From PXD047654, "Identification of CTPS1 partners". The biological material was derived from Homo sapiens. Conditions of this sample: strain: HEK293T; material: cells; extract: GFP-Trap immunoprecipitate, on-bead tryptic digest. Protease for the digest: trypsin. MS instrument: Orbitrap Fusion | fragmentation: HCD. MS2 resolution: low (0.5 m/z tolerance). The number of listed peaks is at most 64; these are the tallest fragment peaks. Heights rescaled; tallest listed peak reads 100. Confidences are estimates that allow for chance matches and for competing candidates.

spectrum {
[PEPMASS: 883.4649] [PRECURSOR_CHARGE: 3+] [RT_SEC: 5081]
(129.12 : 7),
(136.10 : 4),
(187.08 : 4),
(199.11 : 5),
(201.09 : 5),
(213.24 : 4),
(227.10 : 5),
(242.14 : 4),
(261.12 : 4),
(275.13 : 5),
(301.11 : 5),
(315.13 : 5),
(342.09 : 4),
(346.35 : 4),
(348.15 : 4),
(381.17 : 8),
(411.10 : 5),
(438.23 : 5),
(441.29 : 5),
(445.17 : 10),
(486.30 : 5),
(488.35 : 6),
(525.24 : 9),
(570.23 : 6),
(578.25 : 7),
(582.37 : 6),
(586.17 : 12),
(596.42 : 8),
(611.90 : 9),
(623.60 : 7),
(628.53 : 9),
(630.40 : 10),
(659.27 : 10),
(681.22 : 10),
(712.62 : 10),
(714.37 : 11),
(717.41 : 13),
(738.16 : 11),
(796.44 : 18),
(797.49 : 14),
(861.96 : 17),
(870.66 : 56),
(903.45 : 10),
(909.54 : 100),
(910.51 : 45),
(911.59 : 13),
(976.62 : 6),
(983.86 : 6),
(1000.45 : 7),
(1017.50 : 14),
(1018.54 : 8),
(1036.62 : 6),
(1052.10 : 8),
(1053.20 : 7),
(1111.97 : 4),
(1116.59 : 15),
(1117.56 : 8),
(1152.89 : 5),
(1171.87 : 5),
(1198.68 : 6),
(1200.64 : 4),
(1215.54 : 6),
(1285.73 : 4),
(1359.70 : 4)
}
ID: [Acetyl]-AVARVDAALPPGEGSVVNWSGQGLQK
Match probability: 0.90
Modifications: acetylation on the N-terminus
Elemental formula: C116H186N34O37
Theoretical neutral mass: 2647.3718 Da
Mass error: +0.4 ppm
Share of listed intensity explained: 53%
Cleavages seen: 12 of 25
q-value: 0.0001
Precursor neutral mass: 2647.373 Da
Order taken from the database: A1-V2, A3-A8, P10-E13, G14-S15, G21-Q22, G23-L24, Q25-K26
Labelled peaks: 909.54 = b9 | 870.66 = y17^2 | 910.51 = b9 iso1 | 796.44 = b8 | 1116.59 = y10 | 1017.50 = y9 | 717.41 = y7 | 903.45 = y8 | 445.17 = y4 | 630.40 = y6 | 1117.56 = y10 iso1 | 1018.54 = y9 iso1 | 1000.45 = y9-17 | 129.12 = y1-18 | 1198.68 = y11-17 | 1215.54 = y11 | 275.13 = y2 | 213.24 = b2 | 1285.73 = y12-17 | 1359.70 = y13